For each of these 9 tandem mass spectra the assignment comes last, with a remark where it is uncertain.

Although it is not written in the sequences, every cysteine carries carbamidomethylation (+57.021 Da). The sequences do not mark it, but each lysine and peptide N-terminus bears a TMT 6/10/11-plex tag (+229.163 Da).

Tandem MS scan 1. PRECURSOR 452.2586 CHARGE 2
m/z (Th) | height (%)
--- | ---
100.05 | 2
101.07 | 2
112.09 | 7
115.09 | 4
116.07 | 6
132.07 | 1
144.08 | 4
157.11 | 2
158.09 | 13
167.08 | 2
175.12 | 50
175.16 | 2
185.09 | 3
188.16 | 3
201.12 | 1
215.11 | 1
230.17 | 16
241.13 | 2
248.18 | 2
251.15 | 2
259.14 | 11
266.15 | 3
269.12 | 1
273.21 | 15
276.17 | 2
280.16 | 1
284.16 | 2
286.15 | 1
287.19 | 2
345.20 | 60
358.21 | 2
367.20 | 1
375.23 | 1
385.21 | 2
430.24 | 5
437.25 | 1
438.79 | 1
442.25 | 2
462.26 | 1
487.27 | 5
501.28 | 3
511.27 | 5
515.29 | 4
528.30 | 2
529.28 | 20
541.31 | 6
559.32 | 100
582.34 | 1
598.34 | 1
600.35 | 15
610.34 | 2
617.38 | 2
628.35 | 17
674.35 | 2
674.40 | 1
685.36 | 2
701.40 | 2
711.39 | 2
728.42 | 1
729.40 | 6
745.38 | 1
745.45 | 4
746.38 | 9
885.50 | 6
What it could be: unidentified
Precursor neutral mass: 902.503 Da

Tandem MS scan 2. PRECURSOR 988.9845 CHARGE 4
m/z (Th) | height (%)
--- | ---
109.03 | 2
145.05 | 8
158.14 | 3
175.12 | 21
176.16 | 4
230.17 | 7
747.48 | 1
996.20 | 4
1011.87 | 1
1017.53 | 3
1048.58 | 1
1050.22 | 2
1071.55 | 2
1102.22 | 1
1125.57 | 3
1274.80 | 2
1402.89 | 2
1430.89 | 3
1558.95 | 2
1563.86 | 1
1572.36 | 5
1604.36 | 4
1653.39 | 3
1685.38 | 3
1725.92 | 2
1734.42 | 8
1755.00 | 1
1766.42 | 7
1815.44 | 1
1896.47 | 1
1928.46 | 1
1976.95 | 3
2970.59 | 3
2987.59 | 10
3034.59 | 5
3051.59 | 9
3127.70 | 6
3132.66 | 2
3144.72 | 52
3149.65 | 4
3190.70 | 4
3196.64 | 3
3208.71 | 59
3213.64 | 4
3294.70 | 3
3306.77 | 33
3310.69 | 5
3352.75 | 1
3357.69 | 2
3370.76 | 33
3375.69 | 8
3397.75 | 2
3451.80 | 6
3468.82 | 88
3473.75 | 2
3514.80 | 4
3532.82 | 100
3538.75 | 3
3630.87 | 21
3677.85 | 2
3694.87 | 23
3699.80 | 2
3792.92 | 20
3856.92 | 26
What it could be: none found
Precursor neutral mass: 3951.909 Da

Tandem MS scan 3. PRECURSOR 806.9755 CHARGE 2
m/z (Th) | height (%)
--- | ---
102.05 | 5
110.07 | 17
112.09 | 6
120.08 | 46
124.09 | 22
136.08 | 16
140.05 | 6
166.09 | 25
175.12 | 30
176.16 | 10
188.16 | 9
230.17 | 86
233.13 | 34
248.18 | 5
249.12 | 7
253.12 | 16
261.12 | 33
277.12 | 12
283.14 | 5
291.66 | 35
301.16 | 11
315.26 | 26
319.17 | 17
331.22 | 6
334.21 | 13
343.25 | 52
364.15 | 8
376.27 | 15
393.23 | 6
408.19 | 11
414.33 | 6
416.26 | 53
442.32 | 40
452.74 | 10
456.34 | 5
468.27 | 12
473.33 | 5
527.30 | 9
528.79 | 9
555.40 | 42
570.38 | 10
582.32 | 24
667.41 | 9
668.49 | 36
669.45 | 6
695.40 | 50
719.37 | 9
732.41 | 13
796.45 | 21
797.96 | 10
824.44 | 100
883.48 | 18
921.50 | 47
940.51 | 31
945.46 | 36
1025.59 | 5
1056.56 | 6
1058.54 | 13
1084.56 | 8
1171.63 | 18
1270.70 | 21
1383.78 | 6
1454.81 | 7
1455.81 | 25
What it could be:
* LVIIPETSDGIAR, probability 0.95
Modifications: only the fixed ones
Precursor error: -2.1 ppm
Precursor neutral mass: 1611.936 Da
Annotation:
ion	m/z
y1	175.12
y4	416.26
y7	719.37
y9	945.46
y10	1058.54
y11	1171.63
y12	1270.70
b1	343.25
b2	442.32
b3	555.40
b4	668.49
a1	315.26
a2	414.33
p-H2O++	797.96
immonium E	102.05
immonium R-NH3	112.09
tag ion	230.17

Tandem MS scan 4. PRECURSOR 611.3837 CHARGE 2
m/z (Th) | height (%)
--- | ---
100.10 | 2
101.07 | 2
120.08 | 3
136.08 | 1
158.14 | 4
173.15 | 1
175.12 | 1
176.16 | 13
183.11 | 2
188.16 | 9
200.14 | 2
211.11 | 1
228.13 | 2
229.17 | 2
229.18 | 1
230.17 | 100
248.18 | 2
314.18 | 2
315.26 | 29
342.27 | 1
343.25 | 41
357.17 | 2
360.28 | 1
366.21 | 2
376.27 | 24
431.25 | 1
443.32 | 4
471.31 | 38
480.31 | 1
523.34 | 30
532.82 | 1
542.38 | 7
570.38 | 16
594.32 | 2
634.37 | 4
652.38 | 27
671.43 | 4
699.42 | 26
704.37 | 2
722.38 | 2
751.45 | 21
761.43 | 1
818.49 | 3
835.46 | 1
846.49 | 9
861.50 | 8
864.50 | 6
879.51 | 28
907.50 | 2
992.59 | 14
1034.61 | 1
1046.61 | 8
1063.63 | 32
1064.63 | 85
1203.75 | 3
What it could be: unknown
Precursor neutral mass: 1220.753 Da

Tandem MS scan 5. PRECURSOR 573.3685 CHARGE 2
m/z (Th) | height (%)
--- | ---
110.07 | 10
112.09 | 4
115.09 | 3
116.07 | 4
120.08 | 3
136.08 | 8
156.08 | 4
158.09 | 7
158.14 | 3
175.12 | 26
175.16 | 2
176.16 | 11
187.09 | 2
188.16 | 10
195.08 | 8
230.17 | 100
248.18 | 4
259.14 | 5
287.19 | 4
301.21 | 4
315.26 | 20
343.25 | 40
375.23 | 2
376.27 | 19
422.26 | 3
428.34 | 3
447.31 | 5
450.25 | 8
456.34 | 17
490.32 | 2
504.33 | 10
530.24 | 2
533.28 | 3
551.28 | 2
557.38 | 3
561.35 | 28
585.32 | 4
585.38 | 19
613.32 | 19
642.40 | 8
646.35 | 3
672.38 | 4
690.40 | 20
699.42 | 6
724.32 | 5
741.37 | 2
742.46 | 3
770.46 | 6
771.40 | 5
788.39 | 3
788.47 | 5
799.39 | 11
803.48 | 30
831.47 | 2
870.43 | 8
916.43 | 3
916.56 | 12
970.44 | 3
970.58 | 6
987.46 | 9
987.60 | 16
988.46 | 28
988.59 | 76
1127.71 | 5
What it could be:
* LLEGGAK, probability 0.95
Modifications: only the fixed ones
Precursor error: +0.3 ppm
Precursor neutral mass: 1144.722 Da
Annotation:
ion	m/z
y1	376.27
y2	447.31
y3	504.33
y4	561.35
y5	690.40
y6	803.48
b1	343.25
b2	456.34
b3	585.38
b4	642.40
b5	699.42
b6	770.46
y5-H2O	672.38
a1	315.26
a2	428.34
a3	557.38
a6	742.46
tag ion	230.17

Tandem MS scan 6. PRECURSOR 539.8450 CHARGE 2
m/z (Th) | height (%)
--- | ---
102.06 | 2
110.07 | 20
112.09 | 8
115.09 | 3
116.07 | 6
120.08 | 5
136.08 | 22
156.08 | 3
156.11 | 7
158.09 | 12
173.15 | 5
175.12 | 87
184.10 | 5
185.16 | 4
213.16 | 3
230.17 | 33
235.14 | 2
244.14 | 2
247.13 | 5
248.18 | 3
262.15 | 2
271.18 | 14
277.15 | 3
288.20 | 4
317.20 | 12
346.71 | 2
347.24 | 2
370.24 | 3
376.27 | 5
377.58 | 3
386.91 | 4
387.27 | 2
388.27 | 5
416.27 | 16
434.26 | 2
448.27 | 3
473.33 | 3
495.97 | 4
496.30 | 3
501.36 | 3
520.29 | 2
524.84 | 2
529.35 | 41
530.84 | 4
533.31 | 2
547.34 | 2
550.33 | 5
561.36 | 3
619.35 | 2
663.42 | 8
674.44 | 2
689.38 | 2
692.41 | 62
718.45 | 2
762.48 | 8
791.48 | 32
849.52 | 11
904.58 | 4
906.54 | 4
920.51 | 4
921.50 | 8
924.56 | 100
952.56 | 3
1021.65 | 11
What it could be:
* LSVYVLR, probability 0.25
* SLVYVLR, probability 0.20
Precursor neutral mass: 1077.675 Da
Annotation (best match):
ion	m/z
y1	175.12
y2	288.20
y3	387.27
y4	550.33
b3	529.35
b4	692.41
b5	791.48
y1-NH3	158.09
y2-NH3	271.18
y3-NH3	370.24
y4-NH3	533.31
a3	501.36
p-H2O++	530.84
int(VL-CO)	185.16
int(VL)	213.16
immonium R-NH3	112.09
immonium Y	136.08
tag ion	230.17

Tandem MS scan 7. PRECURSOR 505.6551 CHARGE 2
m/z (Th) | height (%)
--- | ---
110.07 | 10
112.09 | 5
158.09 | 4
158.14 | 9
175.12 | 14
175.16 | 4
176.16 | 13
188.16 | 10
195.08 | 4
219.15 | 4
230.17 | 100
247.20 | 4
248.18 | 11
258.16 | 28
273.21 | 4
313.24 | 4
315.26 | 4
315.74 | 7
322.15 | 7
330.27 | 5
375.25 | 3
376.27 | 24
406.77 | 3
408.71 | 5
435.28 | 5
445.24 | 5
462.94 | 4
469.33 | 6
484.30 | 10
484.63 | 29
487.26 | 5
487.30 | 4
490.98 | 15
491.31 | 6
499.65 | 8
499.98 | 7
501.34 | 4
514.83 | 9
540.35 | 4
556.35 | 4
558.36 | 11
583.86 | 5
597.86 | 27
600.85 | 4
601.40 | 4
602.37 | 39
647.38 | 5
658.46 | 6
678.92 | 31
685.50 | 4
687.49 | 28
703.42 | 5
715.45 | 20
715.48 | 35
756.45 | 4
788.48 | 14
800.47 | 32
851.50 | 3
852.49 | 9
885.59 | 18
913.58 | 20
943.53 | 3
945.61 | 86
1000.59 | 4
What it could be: unknown
Precursor neutral mass: 1009.296 Da

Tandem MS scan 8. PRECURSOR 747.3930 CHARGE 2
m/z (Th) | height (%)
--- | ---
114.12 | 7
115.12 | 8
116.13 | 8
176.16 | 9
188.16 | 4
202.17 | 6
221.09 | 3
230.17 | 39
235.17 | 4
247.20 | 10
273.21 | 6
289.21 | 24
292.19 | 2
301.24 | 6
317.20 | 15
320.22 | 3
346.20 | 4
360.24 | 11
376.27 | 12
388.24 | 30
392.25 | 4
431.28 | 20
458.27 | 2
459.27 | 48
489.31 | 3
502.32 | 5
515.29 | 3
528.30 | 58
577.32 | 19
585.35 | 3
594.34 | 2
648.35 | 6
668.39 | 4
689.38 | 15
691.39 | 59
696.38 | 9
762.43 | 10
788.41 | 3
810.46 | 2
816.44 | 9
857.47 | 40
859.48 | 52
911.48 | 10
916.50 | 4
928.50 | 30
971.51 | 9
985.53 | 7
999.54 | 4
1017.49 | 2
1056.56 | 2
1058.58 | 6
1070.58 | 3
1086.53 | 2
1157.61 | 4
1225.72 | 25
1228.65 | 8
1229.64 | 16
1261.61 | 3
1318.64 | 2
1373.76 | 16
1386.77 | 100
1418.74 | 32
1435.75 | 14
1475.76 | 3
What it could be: none found
Precursor neutral mass: 1492.771 Da

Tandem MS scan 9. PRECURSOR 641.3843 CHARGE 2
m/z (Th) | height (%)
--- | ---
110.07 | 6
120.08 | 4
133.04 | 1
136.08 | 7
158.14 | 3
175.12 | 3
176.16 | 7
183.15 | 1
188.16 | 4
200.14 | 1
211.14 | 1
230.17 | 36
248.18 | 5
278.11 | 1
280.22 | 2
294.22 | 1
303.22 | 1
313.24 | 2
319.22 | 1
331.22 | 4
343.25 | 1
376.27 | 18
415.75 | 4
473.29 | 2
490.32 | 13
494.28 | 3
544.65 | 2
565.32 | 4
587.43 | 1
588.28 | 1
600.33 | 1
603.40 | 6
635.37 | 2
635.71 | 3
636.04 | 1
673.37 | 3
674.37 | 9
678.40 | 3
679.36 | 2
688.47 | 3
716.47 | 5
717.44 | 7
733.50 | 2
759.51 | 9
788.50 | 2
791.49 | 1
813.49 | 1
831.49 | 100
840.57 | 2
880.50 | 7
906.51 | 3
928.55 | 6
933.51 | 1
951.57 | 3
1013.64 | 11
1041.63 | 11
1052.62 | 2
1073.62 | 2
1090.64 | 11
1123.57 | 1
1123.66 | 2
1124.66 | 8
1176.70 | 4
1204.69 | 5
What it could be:
* TYAIIDK, probability 0.80
Precursor neutral mass: 1280.754 Da
Annotation:
ion	m/z
y1	376.27
y5	788.50
y6	951.57
b1	331.22
b2	494.28
b3	565.32
b4	678.40
b5	791.49
b6	906.51
y2-H2O	473.29
a1	303.22
immonium Y	136.08
tag ion	230.17

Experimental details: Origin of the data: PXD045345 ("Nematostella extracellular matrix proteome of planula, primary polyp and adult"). The sample material stems from Nematostella vectensis. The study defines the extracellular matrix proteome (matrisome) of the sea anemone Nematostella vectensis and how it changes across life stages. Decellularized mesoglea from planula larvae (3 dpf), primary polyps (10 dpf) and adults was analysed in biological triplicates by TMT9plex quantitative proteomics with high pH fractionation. The digestion used trypsin. The instrument in this experiment was Q Exactive.